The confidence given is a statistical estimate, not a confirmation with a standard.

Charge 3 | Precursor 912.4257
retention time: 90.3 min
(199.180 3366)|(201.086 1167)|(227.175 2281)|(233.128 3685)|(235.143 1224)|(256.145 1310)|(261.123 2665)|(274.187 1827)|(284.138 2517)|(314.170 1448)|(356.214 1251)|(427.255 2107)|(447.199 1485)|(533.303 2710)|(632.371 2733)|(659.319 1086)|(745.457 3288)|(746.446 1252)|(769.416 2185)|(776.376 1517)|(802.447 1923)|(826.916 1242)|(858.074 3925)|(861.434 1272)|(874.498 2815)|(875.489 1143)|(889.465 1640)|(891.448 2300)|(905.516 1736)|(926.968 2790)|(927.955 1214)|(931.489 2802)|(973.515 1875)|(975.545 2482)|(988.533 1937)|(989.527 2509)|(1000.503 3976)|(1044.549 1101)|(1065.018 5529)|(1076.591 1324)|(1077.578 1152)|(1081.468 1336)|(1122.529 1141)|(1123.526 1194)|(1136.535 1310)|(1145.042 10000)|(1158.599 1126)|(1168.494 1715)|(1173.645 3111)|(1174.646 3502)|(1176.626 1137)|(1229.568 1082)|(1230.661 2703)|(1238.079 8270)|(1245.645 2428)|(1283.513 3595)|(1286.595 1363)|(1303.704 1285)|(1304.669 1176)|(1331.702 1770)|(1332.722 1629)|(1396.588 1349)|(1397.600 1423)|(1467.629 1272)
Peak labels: 533.303 y5; 632.371 y6; 745.457 y7; 874.498 y8; 975.545 y9; 1076.591 y10; 1173.645 y11; 1230.661 y12; 1331.702 y13; 826.916 y16^2; 891.448 y17^2; 926.968 y18^2; 1000.503 y19^2; 1065.018 y20^2; 1145.042 y21^2; 1238.079 y22^2; 1286.595 y23^2; 858.074 y23^3; 261.123 b2; 447.199 b3; 1136.535 y21-NH3^2; 1229.568 y22-NH3^2; 233.128 a2; 201.086 int. AE; 256.145 int. PW-CO; 284.138 int. PW; 1174.646 y11 13C
Shortlist:
* YPWC[Carbamidomethyl]EFAEDALTGPTTELVSSLAR, carrying a sodium ion in place of a proton (+21.982 Da) at an undetermined site (confidence 90%)
Protein match: Beta-ureidopropionase (100114526, A0A7M7G229) | Residues: 138-161 | Taxon: Nasonia vitripennis | Measured neutral mass: 2734.255 Da

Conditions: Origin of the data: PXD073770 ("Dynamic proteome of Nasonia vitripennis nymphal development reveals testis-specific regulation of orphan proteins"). Biological source: Nasonia vitripennis. Enzyme used for proteolysis: trypsin. Measurements were performed with Q Exactive HF as the instrument.